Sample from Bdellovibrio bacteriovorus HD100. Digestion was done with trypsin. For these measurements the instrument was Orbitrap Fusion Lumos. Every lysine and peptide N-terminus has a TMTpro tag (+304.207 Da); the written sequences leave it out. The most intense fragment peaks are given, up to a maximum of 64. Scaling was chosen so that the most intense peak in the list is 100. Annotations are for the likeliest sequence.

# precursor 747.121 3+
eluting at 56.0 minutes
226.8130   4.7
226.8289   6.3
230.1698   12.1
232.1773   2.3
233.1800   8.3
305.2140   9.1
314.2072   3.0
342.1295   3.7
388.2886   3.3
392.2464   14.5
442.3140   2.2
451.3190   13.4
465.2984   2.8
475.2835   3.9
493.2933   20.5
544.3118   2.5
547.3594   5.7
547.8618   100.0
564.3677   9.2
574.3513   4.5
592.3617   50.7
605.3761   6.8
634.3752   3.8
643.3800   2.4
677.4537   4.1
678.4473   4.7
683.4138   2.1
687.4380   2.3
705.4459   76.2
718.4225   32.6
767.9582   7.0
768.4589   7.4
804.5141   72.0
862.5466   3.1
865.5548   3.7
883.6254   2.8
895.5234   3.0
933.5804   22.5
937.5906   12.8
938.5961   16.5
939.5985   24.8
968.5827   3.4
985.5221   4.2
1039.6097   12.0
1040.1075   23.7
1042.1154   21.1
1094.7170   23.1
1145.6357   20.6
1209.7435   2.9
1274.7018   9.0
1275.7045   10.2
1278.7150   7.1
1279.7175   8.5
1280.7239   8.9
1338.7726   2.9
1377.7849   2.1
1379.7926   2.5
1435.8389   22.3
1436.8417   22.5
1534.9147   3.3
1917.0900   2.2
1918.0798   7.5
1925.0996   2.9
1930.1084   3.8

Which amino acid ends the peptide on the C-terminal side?
Lysine (K).

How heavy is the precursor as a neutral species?
2238.341 Da, the result of (m/z minus 1.00728) times 3.

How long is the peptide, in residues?
It contains 12 residues.

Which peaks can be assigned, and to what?
451.3190 is y1 +K, 883.6254 is y2 +K, 442.3140 is y2++, 1094.7170 is y4 +PN, 547.8618 is y4++, 1209.7435 is y5 +D, 605.3761 is y5++, 1435.8389 is y7 +PE, 718.4225 is y7++, 1534.9147 is y8 +V, 767.9582 is y8++, 392.2464 is b1 +S, 493.2933 is b2 +T, 592.3617 is b3 +V, 705.4459 is b4 +I, 804.5141 is b5 +V, 1145.6357 is b8 +PED, 475.2835 is b2-H2O, 574.3513 is b3-H2O, 687.4380 is b4-H2O, 465.2984 is a2, 564.3677 is a3, 677.4537 is a4, 314.2072 is int TVI, 342.1295 is int PED, 985.5221 is int PEDPNK, 305.2140 is cleaved tag, 768.4589 is y8++ isotope, 1436.8417 is y7 isotope

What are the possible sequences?
STVIVPEDPNKK (confidence 0.99)

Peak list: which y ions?
y1, y2, y4, y5, y7 and y8.

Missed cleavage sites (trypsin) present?
1 in total, after K11.

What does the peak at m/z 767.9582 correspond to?
Peak m/z 767.9582 -> y8++: the last 8 residues (VPEDPNKK), charge 2+.

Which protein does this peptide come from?
Uncharacterized protein (Bd2573, Q6MK40), residues 117 to 128.